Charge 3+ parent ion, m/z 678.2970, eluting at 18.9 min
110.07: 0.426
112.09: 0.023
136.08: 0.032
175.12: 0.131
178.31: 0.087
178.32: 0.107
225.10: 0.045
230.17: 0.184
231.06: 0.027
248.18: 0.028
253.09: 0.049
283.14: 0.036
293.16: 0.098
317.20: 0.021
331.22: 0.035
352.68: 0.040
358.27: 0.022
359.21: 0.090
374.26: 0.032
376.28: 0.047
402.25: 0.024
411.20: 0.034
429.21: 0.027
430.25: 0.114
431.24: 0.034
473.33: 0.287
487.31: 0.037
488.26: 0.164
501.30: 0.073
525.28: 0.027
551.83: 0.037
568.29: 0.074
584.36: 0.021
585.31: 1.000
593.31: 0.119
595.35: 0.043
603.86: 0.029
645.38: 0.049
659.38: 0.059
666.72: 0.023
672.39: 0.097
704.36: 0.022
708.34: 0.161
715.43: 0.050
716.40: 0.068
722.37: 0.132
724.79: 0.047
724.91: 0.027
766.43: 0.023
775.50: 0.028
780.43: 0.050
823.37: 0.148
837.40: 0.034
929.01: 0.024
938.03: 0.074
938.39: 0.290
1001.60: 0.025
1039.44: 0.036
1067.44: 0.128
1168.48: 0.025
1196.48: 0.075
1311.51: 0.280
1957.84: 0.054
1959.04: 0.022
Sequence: [TMT6plex]-EAYDDDEEDHPGGAQR - 0.99
Modified residues: a TMT 6/10/11-plex tag on the N-terminus; Molecular formula: C80[13C]4H122N23[15N]O35; Calculated mass: 2031.8609 Da; Precursor mass error: +4.1 ppm; Matched intensity: 71%; Bonds covered: 13 of 15; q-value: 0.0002; Species: Arabidopsis thaliana
Assignments:
- y6, 585.31
- imm H, 110.07
- b6, 938.39
- b9, 1311.51
- cleaved tag, 230.17
- y5, 488.26
- b4, 708.34
- b5, 823.37
- y7, 722.37
- y1, 175.12
- b7, 1067.44
- b3, 593.31
- b2, 430.25
- y6++, 293.16
- b1, 359.21
- b8, 1196.48
- y6-NH3, 568.29
- internal DH, 253.09
- b10++, 724.79
- internal DH-CO, 225.10
- a7, 1039.44
- internal PGGA, 283.14
- a1, 331.22
- y8, 837.40
- internal PGGAQ, 411.20
- y4, 431.24
- imm Y, 136.08
- internal DD, 231.06
- a8, 1168.48
- a2, 402.25
- imm R-NH3, 112.09

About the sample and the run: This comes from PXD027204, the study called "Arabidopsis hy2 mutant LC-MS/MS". Species sampled: Arabidopsis thaliana. The protease used was trypsin. Fragmentation by HCD; spectra measured on Orbitrap Fusion Lumos.